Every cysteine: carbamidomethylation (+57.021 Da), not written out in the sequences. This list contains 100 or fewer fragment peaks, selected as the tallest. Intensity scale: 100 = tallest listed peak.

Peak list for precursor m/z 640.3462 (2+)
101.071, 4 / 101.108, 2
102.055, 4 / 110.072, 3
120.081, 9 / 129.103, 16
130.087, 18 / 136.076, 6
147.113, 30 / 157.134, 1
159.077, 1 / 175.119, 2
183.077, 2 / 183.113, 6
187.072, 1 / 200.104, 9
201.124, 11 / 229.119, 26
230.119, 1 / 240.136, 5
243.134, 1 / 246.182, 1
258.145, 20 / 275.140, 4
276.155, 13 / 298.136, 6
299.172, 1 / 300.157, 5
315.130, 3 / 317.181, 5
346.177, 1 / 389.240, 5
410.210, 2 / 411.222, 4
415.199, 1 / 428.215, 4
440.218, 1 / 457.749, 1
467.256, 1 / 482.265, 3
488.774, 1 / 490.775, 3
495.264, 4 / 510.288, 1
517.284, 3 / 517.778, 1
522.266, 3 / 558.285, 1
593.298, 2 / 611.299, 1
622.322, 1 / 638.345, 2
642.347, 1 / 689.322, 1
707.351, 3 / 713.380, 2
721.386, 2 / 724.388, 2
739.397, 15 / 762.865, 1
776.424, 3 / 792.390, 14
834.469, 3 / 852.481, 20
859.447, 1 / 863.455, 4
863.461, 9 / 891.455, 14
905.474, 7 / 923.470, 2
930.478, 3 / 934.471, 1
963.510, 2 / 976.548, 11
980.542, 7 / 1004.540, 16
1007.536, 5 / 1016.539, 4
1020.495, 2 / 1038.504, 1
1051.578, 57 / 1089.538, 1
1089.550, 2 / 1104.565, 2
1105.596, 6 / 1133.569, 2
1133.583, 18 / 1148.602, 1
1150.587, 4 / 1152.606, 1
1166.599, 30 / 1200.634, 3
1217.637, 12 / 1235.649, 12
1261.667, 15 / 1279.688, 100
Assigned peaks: -
Match: unidentified
Measured neutral mass: 1278.678 Da

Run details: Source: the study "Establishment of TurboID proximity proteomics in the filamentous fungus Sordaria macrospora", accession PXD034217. The sample was obtained from Sordaria macrospora. Mycelium ground in liquid nitrogen, lysed, SDS-denatured; biotinylated proteins enriched on Strep-Tactin Sepharose, short SDS-PAGE, in-gel trypsin digest, C18 StageTips; nanoLC C18 50 cm, Q Exactive HF, HCD, label-free quantification (MaxQuant). Conditions of this sample: material: mycelium; medium: Sordaria Westergaard's medium with 50 nM biotin and 40 mg/L arginine; time: 4 days growth; treatment: biotin boost 10 µM, 30 min; extract: biotin affinity purification (Strep-Tactin). The proteins were cleaved with trypsin. The instrument was Q Exactive HF. Fragment peaks have been charge-reduced to 1+ wherever their charge could be determined.